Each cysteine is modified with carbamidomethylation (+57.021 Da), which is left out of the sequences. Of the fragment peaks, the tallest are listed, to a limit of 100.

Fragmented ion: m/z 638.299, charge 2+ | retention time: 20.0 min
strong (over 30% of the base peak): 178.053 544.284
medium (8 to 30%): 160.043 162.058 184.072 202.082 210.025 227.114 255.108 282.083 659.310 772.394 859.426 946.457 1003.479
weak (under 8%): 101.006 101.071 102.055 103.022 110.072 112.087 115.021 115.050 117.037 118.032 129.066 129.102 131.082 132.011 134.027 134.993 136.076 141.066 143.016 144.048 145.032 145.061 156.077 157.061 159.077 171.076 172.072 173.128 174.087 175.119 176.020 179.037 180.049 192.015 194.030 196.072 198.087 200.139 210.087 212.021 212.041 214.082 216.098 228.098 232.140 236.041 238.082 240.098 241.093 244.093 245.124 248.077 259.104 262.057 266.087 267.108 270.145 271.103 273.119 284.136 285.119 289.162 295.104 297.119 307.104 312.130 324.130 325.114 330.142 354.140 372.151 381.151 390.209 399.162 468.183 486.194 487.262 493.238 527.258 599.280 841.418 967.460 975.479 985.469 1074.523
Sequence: GGSAGSSLDGPTGGR
Probability: 0.99
Next best: none close
Modified residues: none
Chemical formula: C49H82N18O22
Calculated mass: 1274.5851 Da
Share of listed intensity explained: 42%
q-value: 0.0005
Precursor neutral mass: 1274.583 Da
Order taken from the database: none
Peak labels:
112.09  imm. R-NH3
115.05  b2
174.09  a3
175.12  y1
184.07  b3-H2O
198.09  int GSA-H2O
202.08  b3
216.10  int GSA
232.14  y2
245.12  a4
255.11  b4-H2O
273.12  b4
289.16  y3
312.13  b5-H2O
330.14  b5
390.21  y4
399.16  b6-H2O
486.19  b7-H2O
487.26  y5
493.24  y11-H2O 2+
527.26  y6-NH3
544.28  y6
599.28  b8-H2O
659.31  y7
772.39  y8
841.42  y9-H2O
859.43  y9
946.46  y10
985.47  y11-H2O
1003.48  y11
1074.52  y12

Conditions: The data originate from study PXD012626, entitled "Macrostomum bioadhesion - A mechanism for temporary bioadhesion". Sample species: Macrostomum lignano. Recorded for this sample: strain: DV1; material: adhesive footprints. Cleavage enzyme: trypsin. How were the spectra acquired? On Q Exactive, using HCD.